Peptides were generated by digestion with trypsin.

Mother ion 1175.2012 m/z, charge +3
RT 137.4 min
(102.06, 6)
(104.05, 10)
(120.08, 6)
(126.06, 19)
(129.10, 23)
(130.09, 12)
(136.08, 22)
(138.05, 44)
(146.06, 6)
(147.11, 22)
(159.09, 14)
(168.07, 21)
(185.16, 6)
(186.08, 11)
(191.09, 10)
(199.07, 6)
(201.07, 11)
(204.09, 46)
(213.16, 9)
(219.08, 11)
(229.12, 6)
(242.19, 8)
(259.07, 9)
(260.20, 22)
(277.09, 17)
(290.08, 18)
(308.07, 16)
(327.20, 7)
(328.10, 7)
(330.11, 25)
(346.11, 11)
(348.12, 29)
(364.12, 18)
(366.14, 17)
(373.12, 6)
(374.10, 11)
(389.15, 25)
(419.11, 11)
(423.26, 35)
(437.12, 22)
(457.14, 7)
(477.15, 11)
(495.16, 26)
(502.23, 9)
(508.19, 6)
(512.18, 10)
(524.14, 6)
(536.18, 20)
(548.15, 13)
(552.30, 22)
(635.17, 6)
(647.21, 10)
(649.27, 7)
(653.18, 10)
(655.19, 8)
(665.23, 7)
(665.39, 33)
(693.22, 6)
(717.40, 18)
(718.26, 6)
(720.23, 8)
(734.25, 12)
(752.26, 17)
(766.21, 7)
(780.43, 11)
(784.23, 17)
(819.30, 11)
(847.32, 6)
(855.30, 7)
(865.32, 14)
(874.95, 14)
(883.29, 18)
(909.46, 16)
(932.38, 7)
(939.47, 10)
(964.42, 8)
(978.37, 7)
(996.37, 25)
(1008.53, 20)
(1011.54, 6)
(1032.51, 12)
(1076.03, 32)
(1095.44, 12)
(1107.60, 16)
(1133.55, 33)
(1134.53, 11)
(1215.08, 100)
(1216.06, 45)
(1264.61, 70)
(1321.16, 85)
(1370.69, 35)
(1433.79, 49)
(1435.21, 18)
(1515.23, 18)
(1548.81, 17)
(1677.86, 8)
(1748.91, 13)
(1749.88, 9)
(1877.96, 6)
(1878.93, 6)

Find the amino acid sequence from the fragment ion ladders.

A neutral mass of 3522.582 Da follows from the precursor at m/z 1175.2012 with charge 3+.

From a start of water plus a proton (19.018), the y ions read from the C-terminal end:
y1 147.11: +128.09 = K
y2 260.20: +113.09 = L/I
y3 423.26: +163.06 = Y
y4 552.30: +129.04 = E
y5 665.39: +113.09 = L/I
y7 909.46: +244.07 = a gap that could be D + E, or M(+15.99) + P
y8 1008.53: +99.07 = V
y9 1107.60: +99.07 = V
y? 1433.79: +326.19 = an open gap
y? 1548.81: +115.02 = D
y? 1677.86: +129.05 = E
y? 1748.91: +71.05 = A
y? 1877.96: +129.05 = E
From the final y ion to the full peptide (MH+): 1645.63 = an open gap

The b ladder begins at 1.007 (a proton) and is read from the N-terminus:
b2 219.08: +218.07 = a gap that could be A + M(+15.99), or M + S
b3 348.12: +129.04 = E
b4 495.16: +147.04 = M(+15.99)
b5 655.19: +160.03 = C(+57.02)
b6 784.23: +129.04 = E
b7 883.29: +99.06 = V
b8 996.37: +113.08 = L/I
b9 1095.44: +99.07 = V

Given the precursor mass, the b ion at 1095.44 and the y ion at 1877.96 break bonds that are 551.20 apart: an open gap

Putting the steps together: [gap 218.07]EM(+15.99)C(+57.02)EVLV[gap 551.20]EAED[gap 326.19]VV[gap 244.07]LEYLK. This is not a full sequence. Leu and Ile weigh the same, so both are written L.

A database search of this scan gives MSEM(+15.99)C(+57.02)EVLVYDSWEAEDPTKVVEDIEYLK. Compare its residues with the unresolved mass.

218.07 = MS (calculated 218.073)
551.20 = YDSW (calculated 551.202)
326.19 = PTK (calculated 326.195)
244.07 = ED (calculated 244.070)
Calculated mass 3522.577 Da; observed 3522.582 Da.

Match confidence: 0.95
Peak assignments:
| m/z | ion |
|---|---|
| 1215.08 | y20^2 |
| 1321.16 | y22^2 |
| 1264.61 | y21^2 |
| 1433.79 | y12 |
| 423.26 | y3 |
| 1370.69 | y23^2 |
| 665.39 | y5 |
| 1133.55 | y19^2 |
| 1076.03 | y18^2 |
| 348.12 | b3 |
| 495.16 | b4 |
| 330.11 | b3-H2O |
| 389.15 | int(C(+57.02)EV) |
| 996.37 | b8 |
| 129.10 | y1-H2O |
| 552.30 | y4 |
| 147.11 | y1 |
| 437.12 | int(EM(+15.99)C(+57.02)) |
| 136.08 | imm Y |
| 260.20 | y2 |
| 1008.53 | y8 |
| 536.18 | int(M(+15.99)C(+57.02)EV) |
| 883.29 | b7 |
| 1515.23 | y25^2 |
| 364.12 | int(SEM(+15.99)) |
| 290.08 | int(C(+57.02)E) |
| 717.40 | y12^2 |
| 1435.21 | y24^2 |
| 277.09 | int(EM(+15.99)) |
| 1548.81 | y13 |
| 784.23 | b6 |
| 1107.60 | y9 |
| 308.07 | int(M(+15.99)C(+57.02)) |
| 909.46 | y7 |
| 874.95 | y15^2 |
| 159.09 | imm W |
| 1748.91 | y15 |
| 1095.44 | b9 |
| 1032.51 | y17^2 |
| 130.09 | y1-NH3 |
| 346.11 | int(SEM(+15.99)-H2O) |
| 819.30 | b7-CH4SO |
| 419.11 | int(EM(+15.99)C(+57.02)-H2O) |
| 477.15 | b4-H2O |
| 201.07 | b2-H2O |
| 219.08 | b2 |
| 191.09 | a2 |
| 104.05 | imm M |
| 939.47 | y16^2 |
| 502.23 | int(C(+57.02)EVL) |
| 213.16 | int(VL) |
| 259.07 | int(EM(+15.99)-H2O) |
| 655.19 | b5 |
| 242.19 | y2-H2O |
| 1677.86 | y14 |
| 766.21 | b6-H2O |
| 327.20 | int(PTK) |
| 978.37 | b8-H2O |
| 932.38 | b8-CH4SO |
| 1877.96 | y16 |
| 102.06 | imm E |
| 229.12 | int(EV) |
| 185.16 | int(VL-CO) |